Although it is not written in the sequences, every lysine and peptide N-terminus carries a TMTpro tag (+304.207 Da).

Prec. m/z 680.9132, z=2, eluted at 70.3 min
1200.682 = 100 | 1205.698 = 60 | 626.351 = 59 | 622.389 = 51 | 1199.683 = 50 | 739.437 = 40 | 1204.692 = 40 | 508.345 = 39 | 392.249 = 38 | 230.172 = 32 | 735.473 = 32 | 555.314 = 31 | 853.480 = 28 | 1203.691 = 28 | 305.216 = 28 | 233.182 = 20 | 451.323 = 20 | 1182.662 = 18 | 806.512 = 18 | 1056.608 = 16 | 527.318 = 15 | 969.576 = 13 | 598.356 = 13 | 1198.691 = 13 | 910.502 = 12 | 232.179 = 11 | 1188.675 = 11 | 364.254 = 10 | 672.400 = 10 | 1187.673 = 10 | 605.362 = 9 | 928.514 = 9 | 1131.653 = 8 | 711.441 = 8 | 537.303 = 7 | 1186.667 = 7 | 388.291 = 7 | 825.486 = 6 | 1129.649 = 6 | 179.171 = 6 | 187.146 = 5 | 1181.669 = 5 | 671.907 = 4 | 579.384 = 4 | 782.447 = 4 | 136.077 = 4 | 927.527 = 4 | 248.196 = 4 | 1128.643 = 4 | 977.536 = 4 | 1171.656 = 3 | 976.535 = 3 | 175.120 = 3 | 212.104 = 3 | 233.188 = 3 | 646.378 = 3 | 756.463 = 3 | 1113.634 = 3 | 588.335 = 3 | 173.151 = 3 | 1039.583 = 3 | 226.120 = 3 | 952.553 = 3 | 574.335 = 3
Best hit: SYALNGK
Reliability: 99%
Not ruled out: none in contention
Modifications: only the fixed ones
Elemental formula: C49[13C]14H103N11[15N]4O17
Calculated monoisotopic mass: 1359.8007 Da
Explained intensity: 49%
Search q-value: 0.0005
Species: Mus musculus
Assigned peaks:
y1+ 451.32
y2+ 508.35
y3+ 622.39
y4+ 735.47
y5+ 806.51
y6+ 969.58
b1+ 392.25
b2+ 555.31
b3+ 626.35
b4+ 739.44
b5+ 853.48
b6+ 910.50
y3-NH3+ 605.36
y6-NH3+ 952.55
b2-H2O+ 537.30
a1+ 364.25
a2+ 527.32
a3+ 598.36
a4+ 711.44
a5+ 825.49
precursor-H2O++ 671.91
precursor-NH3++ 672.40
Y immonium 136.08
tag ion 305.22

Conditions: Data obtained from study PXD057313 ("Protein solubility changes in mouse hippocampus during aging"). The sample derives from Mus musculus. Conditions of this sample: run type: fraction series; material: hippocampus; fraction: 9. The digest was prepared with trypsin. Which instrument and fragmentation? Orbitrap Exploris 480 and HCD.